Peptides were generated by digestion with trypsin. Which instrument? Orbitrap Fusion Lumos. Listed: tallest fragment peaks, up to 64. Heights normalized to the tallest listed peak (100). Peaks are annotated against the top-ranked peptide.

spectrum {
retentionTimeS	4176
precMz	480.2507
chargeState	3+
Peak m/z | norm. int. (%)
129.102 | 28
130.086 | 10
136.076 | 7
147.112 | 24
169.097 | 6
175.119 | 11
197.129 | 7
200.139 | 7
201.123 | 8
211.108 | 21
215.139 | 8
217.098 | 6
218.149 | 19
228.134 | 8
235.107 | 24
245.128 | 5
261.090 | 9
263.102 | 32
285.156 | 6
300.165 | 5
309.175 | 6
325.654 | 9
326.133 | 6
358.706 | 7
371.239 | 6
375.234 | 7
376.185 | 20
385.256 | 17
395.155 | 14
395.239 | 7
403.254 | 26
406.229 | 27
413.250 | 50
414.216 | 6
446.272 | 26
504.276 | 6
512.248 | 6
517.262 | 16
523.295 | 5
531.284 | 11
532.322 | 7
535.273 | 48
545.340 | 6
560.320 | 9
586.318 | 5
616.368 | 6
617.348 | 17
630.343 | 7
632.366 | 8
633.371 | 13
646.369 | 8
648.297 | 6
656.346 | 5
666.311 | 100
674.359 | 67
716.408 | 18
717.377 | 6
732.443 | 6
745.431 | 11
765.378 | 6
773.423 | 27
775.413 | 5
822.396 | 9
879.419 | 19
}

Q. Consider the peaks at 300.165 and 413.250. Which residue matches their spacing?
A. The residue matching the gap of 113.085 is leucine or isoleucine (L/I), residue mass 113.084.

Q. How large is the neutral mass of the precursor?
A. The m/z less the proton mass (1.00728), all multiplied by 3, is 1437.730 Da.

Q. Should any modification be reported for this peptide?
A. Modifications to report: none.

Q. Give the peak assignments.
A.
147.112 y1
218.149 y2
406.229 y4
535.273 y5
666.311 y6
765.378 y7
822.396 y8
879.419 y9
300.165 b4
413.250 b5
560.320 b6
617.348 b7
309.175 b7 2+
674.359 b8
773.423 b9
517.262 b11 2+
129.102 y1-H2O
130.086 y1-NH3
200.139 y2-H2O
201.123 y2-NH3
648.297 y6-H2O
169.097 b2-NH3
395.239 b5-H2O
656.346 b8-H2O
385.256 a5
532.322 a6
646.369 a8
745.431 a9
228.134 int. GGL
261.090 int. ME
285.156 int. GGGL

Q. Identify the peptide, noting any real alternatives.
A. KGGGLFGGVMESTAK, near certain, 99%